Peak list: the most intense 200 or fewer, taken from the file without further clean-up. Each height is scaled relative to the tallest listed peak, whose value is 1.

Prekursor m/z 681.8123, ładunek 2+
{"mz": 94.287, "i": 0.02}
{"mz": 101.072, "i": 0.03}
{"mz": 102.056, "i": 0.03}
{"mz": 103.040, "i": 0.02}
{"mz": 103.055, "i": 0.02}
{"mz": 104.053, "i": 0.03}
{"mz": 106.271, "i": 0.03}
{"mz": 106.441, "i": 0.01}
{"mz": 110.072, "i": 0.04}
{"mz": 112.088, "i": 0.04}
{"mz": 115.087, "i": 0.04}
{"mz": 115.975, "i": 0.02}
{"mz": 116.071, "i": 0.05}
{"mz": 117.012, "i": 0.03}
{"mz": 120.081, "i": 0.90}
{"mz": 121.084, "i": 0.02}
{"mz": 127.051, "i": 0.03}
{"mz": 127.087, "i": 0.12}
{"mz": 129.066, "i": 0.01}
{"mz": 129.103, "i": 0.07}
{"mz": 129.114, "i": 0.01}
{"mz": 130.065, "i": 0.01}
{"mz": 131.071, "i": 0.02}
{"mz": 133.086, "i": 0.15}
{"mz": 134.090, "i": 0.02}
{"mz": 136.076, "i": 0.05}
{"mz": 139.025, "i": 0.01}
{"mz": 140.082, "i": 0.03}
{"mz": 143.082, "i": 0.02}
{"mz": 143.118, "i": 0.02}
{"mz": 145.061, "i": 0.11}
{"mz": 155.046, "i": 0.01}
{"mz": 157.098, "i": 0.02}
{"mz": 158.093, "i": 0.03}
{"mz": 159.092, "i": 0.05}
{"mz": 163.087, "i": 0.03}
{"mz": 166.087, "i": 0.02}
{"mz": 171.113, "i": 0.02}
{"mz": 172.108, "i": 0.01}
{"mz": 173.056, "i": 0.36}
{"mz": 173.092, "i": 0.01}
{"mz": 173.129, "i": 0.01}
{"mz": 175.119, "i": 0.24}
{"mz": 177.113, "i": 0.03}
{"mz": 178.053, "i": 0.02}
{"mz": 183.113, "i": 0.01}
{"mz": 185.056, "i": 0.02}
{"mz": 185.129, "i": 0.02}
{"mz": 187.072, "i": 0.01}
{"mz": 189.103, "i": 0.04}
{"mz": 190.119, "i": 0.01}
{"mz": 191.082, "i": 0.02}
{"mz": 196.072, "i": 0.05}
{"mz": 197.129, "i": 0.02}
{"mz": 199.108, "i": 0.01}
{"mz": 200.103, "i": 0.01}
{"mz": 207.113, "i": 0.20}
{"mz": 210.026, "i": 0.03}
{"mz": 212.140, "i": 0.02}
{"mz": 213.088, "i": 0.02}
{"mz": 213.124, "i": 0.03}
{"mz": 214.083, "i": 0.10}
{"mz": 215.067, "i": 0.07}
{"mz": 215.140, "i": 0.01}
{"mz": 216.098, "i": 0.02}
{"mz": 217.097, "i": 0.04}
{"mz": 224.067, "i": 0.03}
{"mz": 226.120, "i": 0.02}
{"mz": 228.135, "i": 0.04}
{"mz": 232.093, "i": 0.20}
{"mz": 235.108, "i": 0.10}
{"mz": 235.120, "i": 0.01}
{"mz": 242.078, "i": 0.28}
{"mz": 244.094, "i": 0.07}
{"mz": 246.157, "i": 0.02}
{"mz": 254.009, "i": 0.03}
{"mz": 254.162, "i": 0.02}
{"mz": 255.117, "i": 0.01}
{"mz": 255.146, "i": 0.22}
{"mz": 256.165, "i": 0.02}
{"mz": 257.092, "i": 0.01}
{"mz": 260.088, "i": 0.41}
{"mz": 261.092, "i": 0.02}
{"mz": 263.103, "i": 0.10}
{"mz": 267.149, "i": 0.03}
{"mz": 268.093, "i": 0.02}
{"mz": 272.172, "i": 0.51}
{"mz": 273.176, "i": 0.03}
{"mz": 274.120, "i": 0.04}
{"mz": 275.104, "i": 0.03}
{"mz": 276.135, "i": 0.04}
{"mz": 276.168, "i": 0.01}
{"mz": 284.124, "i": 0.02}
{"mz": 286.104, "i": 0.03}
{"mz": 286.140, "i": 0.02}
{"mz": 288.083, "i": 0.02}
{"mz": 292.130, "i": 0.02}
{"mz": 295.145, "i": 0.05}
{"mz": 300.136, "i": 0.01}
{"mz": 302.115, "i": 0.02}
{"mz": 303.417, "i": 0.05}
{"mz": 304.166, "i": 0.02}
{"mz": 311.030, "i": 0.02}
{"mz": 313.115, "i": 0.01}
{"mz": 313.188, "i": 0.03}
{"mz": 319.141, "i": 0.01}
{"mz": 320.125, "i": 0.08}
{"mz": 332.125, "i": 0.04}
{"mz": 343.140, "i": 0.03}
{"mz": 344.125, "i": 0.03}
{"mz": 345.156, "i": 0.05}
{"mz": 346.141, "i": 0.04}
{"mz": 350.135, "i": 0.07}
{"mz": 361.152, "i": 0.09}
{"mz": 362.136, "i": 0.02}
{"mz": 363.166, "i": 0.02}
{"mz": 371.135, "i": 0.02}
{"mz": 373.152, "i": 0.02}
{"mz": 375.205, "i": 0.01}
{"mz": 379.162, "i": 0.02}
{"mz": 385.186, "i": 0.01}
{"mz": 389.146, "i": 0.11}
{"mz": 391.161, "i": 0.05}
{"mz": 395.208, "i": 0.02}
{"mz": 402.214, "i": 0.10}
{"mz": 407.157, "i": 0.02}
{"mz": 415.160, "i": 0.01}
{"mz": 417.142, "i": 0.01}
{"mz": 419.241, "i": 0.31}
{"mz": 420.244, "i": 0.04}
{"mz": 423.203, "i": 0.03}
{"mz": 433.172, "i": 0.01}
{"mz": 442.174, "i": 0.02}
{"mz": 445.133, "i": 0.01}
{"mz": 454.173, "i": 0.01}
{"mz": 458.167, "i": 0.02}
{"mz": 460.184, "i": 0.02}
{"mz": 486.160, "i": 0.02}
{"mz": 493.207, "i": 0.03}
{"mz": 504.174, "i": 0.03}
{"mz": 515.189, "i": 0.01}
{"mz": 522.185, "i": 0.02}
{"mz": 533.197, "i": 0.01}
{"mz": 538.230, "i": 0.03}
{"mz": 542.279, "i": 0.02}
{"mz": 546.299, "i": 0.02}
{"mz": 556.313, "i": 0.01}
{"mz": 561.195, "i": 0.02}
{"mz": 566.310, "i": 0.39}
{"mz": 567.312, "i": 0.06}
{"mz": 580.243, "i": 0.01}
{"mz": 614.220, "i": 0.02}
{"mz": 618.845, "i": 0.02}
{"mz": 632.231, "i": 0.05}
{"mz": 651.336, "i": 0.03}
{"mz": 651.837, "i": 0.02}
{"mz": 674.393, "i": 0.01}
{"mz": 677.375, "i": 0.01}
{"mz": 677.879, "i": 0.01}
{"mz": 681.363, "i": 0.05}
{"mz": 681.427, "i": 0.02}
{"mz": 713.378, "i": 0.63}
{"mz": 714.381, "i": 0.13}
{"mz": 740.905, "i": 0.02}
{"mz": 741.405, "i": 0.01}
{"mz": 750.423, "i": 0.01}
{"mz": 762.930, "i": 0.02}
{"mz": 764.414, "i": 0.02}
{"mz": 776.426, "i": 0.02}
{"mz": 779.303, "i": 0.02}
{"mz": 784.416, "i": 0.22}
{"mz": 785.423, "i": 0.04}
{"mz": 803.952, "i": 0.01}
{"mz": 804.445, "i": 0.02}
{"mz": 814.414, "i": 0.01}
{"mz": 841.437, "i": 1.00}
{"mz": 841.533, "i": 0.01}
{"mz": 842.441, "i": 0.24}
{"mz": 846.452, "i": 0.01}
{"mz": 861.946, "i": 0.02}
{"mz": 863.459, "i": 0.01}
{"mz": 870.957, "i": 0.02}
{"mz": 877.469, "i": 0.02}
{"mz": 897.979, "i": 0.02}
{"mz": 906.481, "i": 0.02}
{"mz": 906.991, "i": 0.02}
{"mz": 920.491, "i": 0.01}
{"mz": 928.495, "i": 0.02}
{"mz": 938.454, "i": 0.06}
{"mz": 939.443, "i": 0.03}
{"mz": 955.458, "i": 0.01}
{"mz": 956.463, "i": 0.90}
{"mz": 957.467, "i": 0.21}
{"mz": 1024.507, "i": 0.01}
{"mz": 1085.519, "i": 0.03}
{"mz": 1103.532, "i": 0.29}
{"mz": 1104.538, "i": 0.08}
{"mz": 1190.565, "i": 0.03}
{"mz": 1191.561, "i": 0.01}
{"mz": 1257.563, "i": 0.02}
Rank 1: DGSFDGAFFFPR
Match confidence: very strong
PTMs: none | Formula: C65H83N15O18 | Error: +4.4 ppm | Bonds covered: 10 of 11 | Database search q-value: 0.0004 | Protein: Putative NHL repeat protein (NITINOP_1826, A0A0S4KQS6) | Organism: Candidatus Nitrospira | Stretches of unproven order: D1-G2
Annotated peaks:
- 175.119: y1
- 272.172: y2
- 419.241: y3
- 566.310: y4
- 713.378: y5
- 784.416: y6
- 841.437: y7
- 956.463: y8
- 1103.532: y9
- 1190.565: y10
- 173.056: b2
- 260.088: b3
- 407.157: b4
- 522.185: b5
- 158.093: y1-17
- 254.162: y2-18
- 255.146: y2-17
- 402.214: y3-17
- 938.454: y8-18
- 939.443: y8-17
- 1085.519: y9-18
- 155.046: b2-18
- 242.078: b3-18
- 389.146: b4-18
- 504.174: b5-18
- 561.195: b6-18
- 632.231: b7-18
- 779.303: b8-18
- 145.061: a2
- 232.093: a3
- 379.162: a4
- 101.072: internal-GA-28
- 129.066: internal-GA
- 207.113: internal-SF-28
- 217.097: internal-SF-18
- 235.108: internal-SF
- 244.094: internal-DGA
- 263.103: internal-FD
- 267.149: internal-FF-28
- 274.120: internal-GSF-18
- 276.135: internal-GAF
- 292.130: internal-GSF
- 295.145: internal-FF
- 320.125: internal-FDG
- 332.125: internal-SFD-18
- 350.135: internal-SFD
- 391.161: internal-FDGA
- 423.203: internal-GAFF
- 112.088: immonium R-17
- 120.081: immonium F
- 129.114: immonium R
- 121.084: immonium F iso1
- 261.092: b3 iso1
- 273.176: y2 iso1
- 420.244: y3 iso1
- 567.312: y4 iso1
- 714.381: y5 iso1
- 785.423: y6 iso1
- 842.441: y7 iso1
- 957.467: y8 iso1
- 1104.538: y9 iso1
- 1191.561: y10 iso1

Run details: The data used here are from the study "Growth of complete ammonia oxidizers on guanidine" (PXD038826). Organism of origin: Candidatus Nitrospira inopinata. The sample was digested using trypsin. Which instrument and fragmentation? Q Exactive HF and HCD.